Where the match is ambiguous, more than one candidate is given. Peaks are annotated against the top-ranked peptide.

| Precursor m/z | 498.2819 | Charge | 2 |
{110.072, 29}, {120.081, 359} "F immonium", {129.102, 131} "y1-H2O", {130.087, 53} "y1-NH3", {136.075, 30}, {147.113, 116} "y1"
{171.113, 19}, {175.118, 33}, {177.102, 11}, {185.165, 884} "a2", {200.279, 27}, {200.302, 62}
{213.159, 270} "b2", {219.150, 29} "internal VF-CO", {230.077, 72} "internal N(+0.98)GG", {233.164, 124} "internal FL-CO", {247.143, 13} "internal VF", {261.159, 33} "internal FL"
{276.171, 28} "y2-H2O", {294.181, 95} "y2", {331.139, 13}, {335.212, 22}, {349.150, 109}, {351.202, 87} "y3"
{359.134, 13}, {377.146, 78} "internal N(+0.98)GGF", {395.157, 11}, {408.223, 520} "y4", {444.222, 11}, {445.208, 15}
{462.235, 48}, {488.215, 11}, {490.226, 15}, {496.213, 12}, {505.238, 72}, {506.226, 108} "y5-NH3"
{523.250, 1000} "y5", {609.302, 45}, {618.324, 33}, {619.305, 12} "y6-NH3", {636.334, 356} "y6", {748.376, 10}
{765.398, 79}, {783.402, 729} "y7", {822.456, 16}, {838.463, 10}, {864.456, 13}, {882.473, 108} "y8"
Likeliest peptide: LVFLN(+0.98)GGFK
Reliability: 99%
Next best: none close
Mods: deamidation on N5
Chemical formula: C49H74N10O12
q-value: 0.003
Protein match: Aspartate aminotransferase (LOC727622, A0A7M7MV57)
Species: Apis mellifera
Order not shown by the fragments: none

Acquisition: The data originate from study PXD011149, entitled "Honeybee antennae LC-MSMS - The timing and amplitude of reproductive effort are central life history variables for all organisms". This one is from Apis mellifera. The protein sample was treated with trypsin for digestion. The instrument in this experiment was Q Exactive.